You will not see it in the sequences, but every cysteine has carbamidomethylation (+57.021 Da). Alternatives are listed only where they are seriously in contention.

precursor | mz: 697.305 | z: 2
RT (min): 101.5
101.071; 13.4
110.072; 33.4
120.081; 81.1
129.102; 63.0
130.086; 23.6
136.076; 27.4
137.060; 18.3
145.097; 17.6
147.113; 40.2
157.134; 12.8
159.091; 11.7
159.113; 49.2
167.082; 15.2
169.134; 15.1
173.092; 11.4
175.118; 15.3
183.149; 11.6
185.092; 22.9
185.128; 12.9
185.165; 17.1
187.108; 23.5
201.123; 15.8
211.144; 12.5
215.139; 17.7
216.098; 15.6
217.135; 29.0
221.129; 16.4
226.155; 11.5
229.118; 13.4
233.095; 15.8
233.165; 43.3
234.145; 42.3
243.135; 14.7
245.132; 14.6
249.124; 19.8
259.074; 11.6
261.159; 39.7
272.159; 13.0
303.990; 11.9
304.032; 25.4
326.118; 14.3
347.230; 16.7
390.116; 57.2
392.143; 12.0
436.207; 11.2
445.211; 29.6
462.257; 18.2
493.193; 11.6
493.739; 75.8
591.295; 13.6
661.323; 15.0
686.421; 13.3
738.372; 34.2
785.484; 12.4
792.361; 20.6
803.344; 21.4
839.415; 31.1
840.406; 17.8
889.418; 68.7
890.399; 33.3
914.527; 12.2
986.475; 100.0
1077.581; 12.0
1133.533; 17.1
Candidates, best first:
1. EMM[Oxidation]FTFEDISK, probability 65%
2. EM[Oxidation]MFTFEDISK, probability 30%
Same sequence; the site is what is uncertain.
Taxon: Helicobacter cinaedi
Peak annotations (top candidate): 986.48 [y(8)], 120.08 [immonium F], 493.74 [y(8)(2+)], 129.10 [y(1)-H2O], 390.12 [b(3)-H2O], 234.15 [y(2)], 147.11 [y(1)], 738.37 [y(6)], 839.42 [y(7)], 130.09 [y(1)-NH3], 462.26 [y(4)], 1133.53 [y(9)], 347.23 [y(3)], 233.10 [a(2)], 591.30 [y(5)], 392.14 [internal FED], 493.19 [internal TFED]

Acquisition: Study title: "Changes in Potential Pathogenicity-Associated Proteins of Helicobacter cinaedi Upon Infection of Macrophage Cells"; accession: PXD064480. Species sampled: Helicobacter cinaedi CCUG 18818 = ATCC BAA-847. Sample details: strain: ATCC BAA-847. Protease used: trypsin. The experiment used Q Exactive HF as its mass spectrometer.